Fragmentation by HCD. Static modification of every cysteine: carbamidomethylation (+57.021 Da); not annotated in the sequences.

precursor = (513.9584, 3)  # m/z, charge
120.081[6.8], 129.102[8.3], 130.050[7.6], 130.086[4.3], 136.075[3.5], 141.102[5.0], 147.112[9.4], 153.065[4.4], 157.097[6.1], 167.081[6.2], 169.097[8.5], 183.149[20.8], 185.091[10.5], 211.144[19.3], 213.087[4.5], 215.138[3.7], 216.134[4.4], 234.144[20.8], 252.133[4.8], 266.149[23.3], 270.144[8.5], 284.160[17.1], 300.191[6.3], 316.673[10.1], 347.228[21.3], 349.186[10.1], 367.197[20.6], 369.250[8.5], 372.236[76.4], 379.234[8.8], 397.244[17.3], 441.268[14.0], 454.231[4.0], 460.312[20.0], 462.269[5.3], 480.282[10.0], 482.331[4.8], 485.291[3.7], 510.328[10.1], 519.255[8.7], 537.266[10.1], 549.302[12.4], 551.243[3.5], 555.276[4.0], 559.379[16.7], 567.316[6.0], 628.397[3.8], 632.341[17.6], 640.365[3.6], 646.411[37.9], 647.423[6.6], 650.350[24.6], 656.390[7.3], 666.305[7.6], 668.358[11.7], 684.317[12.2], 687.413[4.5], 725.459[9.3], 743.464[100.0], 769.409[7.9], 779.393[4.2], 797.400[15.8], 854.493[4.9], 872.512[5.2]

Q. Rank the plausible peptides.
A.
1. LPPATSTEPSVILSK - 98%

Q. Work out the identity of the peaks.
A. {"129.102": "y1-H2O+", "130.086": "y1-NH3+", "141.102": "internal PA-CO", "147.112": "y1+", "157.097": "internal PS-CO", "167.081": "internal PS-H2O", "169.097": "internal PA", "183.149": "a2+", "185.091": "internal PS", "211.144": "b2+", "216.134": "y2-H2O+", "234.144": "y2+", "252.133": "internal PAT-H2O", "266.149": "internal PPA", "270.144": "internal PAT", "284.160": "internal PSV", "300.191": "internal SVI", "347.228": "y3+", "367.197": "internal PPAT", "372.236": "y7++", "379.234": "b4+", "397.244": "internal PSVI", "454.231": "internal PPATS", "460.312": "y4+", "462.269": "b5-H2O+", "480.282": "b5+", "510.328": "internal PSVIL", "549.302": "b6-H2O+", "555.276": "internal PPATST", "559.379": "y5+", "567.316": "b6+", "628.397": "y6-H2O+", "640.365": "a7+", "646.411": "y6+", "650.350": "b7-H2O+", "668.358": "b7+", "725.459": "y7-H2O+", "743.464": "y7+", "769.409": "a8+", "779.393": "b8-H2O+", "797.400": "b8+", "854.493": "y8-H2O+", "872.512": "y8+"}

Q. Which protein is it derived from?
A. Protein LYRIC (MTDH, Q86UE4), residues 512 to 526.

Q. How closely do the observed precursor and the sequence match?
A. Error in ppm: -1.4 (calculated m/z 513.9591).

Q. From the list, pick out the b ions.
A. b2, b4, b5, b6, b7 and b8.

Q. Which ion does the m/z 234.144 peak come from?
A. m/z 234.144: y2+, the last 2 residues (SK), charge 1+.